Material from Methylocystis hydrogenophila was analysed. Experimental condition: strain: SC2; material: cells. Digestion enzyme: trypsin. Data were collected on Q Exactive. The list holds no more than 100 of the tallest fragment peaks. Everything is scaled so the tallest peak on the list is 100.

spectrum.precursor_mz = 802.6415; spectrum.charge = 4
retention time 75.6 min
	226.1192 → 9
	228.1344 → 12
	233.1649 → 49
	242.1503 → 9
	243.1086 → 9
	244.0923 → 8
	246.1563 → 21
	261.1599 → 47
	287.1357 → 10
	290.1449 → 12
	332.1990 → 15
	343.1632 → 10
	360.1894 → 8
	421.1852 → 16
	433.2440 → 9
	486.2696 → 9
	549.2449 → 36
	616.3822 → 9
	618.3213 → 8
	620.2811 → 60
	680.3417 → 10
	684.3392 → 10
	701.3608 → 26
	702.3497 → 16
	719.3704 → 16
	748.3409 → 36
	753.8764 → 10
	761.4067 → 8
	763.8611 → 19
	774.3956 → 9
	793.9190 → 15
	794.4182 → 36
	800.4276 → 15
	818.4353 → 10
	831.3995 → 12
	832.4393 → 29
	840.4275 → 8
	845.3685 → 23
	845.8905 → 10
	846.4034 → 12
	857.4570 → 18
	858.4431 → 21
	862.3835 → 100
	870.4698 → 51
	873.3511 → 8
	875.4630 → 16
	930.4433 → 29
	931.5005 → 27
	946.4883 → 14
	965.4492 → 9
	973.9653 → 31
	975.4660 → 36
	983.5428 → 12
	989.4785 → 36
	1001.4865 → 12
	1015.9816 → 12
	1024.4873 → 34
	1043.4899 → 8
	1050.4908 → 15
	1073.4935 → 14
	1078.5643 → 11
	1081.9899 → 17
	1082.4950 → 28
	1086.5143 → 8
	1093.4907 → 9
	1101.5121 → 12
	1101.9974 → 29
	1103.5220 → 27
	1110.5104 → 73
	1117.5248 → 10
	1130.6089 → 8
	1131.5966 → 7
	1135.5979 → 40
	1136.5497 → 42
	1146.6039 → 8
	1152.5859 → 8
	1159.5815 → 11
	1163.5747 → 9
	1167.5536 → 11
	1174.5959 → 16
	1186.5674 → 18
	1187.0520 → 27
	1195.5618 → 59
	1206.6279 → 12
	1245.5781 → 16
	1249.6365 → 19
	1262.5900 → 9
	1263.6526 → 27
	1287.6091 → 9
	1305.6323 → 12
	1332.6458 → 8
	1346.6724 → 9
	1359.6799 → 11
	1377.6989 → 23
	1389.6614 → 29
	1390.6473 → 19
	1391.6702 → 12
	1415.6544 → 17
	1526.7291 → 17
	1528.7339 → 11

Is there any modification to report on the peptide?
None to report.

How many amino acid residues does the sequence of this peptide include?
It has 30 residues.

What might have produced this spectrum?
1. LFATANTVGLGDTSGLYHGTQQINQAQMDR - 0.99

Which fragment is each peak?
y2 290.1449
y3 421.1852
y4 549.2449
y5 620.2811
y6 748.3409
y7 862.3835
y8 975.4660
y9 1103.5220
y11 1332.6458
y12 1389.6614
y13 1526.7291
y13++ 763.8611
y16++ 930.4433
y17++ 973.9653
y18++ 1024.4873
y19++ 1081.9899
y20++ 1110.5104
y22++ 1195.5618
b2 261.1599
b3 332.1990
b4 433.2440
b6 618.3213
b7 719.3704
b8 818.4353
b9 875.4630
y7-NH3 845.3685
y9-NH3 1086.5143
y17-NH3++ 965.4492
y18-NH3++ 1015.9816
y19-NH3++ 1073.4935
y20-H2O++ 1101.5121
y20-NH3++ 1101.9974
y22-H2O++ 1186.5674
y22-NH3++ 1187.0520
b5-H2O 486.2696
b7-H2O 701.3608
b7-NH3 702.3497
b8-H2O 800.4276
b9-H2O 857.4570
b9-NH3 858.4431
a2 233.1649
internal-IN 228.1344
internal-QI 242.1503
internal-NQ 243.1086
internal-TAN 287.1357
internal-GLGD 343.1632
y19++ isotope 1082.4950

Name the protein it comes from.
Cobaltochelatase subunit CobS (cobS, A0A3G8M6G6, Methylocystis rosea), residues 184 to 213.

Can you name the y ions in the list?
y2, y3, y4, y5, y6, y7, y8, y9, y11, y12, y13, y16, y17, y18, y19, y20 and y22.

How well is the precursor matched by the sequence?
Compared with the calculated m/z (802.6426), the error amounts to -1.4 ppm.